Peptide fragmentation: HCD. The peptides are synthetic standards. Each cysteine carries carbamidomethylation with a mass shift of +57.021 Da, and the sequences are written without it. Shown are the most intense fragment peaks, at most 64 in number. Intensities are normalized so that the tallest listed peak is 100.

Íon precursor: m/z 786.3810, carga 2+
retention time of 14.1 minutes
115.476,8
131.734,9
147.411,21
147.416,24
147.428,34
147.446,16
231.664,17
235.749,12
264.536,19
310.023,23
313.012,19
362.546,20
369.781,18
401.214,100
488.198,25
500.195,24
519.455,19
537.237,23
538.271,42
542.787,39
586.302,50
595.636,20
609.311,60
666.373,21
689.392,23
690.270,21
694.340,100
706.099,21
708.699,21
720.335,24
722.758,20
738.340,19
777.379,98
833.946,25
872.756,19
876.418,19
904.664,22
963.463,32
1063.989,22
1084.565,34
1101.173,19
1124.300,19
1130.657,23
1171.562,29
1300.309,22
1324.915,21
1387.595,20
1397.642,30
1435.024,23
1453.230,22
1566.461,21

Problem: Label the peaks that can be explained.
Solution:
- 401.214: y3 +PER
- 538.271: y4 +H
- 609.311: y5 +A
- 1084.565: y9
- 542.787: y9++
- 586.302: y10++ +S
- 694.340: y12++ +SE
- 488.198: b5
- 963.463: b9
- 1397.642: b13
- 777.379: precursor-H2O++

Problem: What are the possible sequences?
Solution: SPSESPQHIAHPER (confidence 99%)